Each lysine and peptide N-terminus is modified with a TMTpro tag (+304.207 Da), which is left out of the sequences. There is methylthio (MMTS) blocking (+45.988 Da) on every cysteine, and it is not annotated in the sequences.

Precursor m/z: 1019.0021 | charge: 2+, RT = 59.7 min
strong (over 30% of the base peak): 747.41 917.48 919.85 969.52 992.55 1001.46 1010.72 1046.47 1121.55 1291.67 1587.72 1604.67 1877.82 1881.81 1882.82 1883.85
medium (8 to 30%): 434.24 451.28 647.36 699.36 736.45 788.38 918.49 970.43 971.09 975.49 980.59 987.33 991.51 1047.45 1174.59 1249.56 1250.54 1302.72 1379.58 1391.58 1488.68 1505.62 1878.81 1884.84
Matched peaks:
434.24  b1
647.36  b3
788.38  y6
917.48  y7
918.49  y7 13C
991.51  b6
1046.47  y8
1047.45  y8 13C
1249.56  b8
Peptide call: EVNSQEEEEEELLR - very likely
Elemental formula: C78[13C]7H138N20[15N]2O35 | Share of listed intensity explained: 16% | Bond coverage: 5 of 13 | Species: Homo sapiens

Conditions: The sample comes from Homo sapiens. Conditions of this sample: strain: neuroblastoma cell line expressing inducible ALK-BirA*; material: cells; extract: streptavidin pull-down of biotinylated proteins. Protease for the digest: trypsin. Spectra were recorded on Orbitrap Fusion Lumos using CID fragmentation. Fragments were measured at unit resolution, so match them within 0.5 m/z.